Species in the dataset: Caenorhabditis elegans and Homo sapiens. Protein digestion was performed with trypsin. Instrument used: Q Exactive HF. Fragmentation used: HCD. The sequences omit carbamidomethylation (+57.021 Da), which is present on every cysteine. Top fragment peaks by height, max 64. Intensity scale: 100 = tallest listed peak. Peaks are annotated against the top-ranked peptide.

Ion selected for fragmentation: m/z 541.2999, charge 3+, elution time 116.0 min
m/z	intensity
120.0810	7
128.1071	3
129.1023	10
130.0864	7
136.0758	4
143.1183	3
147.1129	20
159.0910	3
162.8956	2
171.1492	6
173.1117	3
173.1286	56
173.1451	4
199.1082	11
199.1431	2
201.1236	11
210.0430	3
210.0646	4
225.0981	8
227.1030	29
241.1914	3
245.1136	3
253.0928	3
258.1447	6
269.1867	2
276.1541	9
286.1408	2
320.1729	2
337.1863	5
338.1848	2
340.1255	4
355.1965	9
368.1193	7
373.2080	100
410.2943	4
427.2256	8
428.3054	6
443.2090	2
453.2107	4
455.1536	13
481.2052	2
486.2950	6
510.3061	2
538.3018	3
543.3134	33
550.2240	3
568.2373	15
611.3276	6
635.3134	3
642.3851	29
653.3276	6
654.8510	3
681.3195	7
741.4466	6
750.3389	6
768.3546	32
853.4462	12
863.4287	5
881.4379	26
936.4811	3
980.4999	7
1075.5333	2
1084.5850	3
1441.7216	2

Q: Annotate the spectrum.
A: {"147.1129": "y1", "276.1541": "y2", "373.2080": "y3", "486.2950": "y4", "543.3134": "y5", "642.3851": "y6", "741.4466": "y7", "1084.5850": "y10", "611.3276": "y11(2+)", "654.8510": "y12(2+)", "201.1236": "b2", "538.3018": "b5", "653.3276": "b6", "768.3546": "b7", "881.4379": "b8", "980.4999": "b9", "129.1023": "y1-H2O", "130.0864": "y1-NH3", "258.1447": "y2-H2O", "355.1965": "y3-H2O", "635.3134": "b6-H2O", "750.3389": "b7-H2O", "863.4287": "b8-H2O", "173.1286": "a2", "510.3061": "a5", "853.4462": "a8", "171.1492": "int VV-CO", "199.1082": "int PE-CO", "199.1431": "int VV", "225.0981": "int SH", "227.1030": "int PE", "253.0928": "int HD", "320.1729": "int ISH-H2O", "338.1848": "int ISH", "340.1255": "int SHD", "368.1193": "int HDD", "453.2107": "int ISHD", "455.1536": "int SHDD", "481.2052": "int HDDL"}

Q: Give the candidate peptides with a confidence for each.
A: SLISHDDLVVGLPEK 99%